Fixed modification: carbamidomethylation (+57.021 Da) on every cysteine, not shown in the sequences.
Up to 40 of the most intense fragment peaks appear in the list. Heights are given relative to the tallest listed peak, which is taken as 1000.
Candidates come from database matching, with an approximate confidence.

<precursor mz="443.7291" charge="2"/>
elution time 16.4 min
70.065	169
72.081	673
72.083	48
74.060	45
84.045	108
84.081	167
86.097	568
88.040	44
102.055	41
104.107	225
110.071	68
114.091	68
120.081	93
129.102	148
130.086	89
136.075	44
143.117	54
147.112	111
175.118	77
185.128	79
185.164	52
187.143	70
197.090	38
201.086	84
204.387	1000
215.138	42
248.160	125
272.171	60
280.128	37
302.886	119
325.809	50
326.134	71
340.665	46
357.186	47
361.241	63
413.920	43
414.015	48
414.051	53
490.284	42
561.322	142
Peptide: (pyro)-QDVAEITK (almost certain, 99%)
PTMs: cyclisation to pyroglutamate on the N-terminus; Elemental formula: C38H63N9O15; Monoisotopic mass: 885.4444 Da; Precursor error: -0.8 ppm; Bond coverage: 5 of 7; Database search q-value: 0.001; Observed mass: 885.444 Da
Matched peaks: {"imm. V": 72.08, "imm. T": 74.06, "a1+": 84.05, "imm. K-NH3": 84.08, "imm. L/I": 86.10, "imm. D": 88.04, "imm. E": 102.06, "y1-H2O+": 129.10, "y1-NH3+": 130.09, "y1+": 147.11, "y2+": 248.16, "b3+": 326.13, "y3+": 361.24, "y4+": 490.28, "y5+": 561.32}

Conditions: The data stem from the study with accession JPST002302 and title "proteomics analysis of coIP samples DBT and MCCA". The sample was sourced from Mus musculus. The sample: genotype: wild type; treatment: anti-MCCA antibody pull-down. Enzyme: trypsin. Precursors were fragmented using HCD; instrument: Q Exactive.